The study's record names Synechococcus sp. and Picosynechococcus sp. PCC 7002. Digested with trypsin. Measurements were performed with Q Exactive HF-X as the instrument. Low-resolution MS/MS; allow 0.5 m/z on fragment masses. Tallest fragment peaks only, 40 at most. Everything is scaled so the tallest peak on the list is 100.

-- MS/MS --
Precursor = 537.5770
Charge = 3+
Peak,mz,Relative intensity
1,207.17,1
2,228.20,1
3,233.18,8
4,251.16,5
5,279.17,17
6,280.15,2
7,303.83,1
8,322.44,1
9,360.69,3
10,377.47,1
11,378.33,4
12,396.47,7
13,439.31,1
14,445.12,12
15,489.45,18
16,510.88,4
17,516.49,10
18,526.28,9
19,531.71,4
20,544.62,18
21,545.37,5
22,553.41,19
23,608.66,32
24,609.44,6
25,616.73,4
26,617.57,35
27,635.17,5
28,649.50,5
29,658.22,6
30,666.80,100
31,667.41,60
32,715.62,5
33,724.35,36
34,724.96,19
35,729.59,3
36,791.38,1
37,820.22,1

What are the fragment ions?
360.69: y5²⁺; 791.38: y6 +A; 396.47: y6²⁺; 489.45: y7²⁺ +W; 553.41: y8²⁺ +Q; 617.57: y9²⁺ +Q; 666.80: y10²⁺ +V; 445.12: y10³⁺; 724.35: y11²⁺ +D; 279.17: b2 +YD; 378.33: b3 +V; 251.16: a2; 531.71: precursor-H2O³⁺

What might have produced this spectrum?
YDVQQWANHM[Oxidation]FR [secure]

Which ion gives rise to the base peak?
m/z 666.80 is labelled y10²⁺, which refers to the last 10 residues (VQQWANHMFR), charge 2+.

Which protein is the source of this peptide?
Glucosylglycerol-phosphate synthase (ggpS, O65979, Picosynechococcus sp.), residues 474 to 485.

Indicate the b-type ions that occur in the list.
b2 and b3.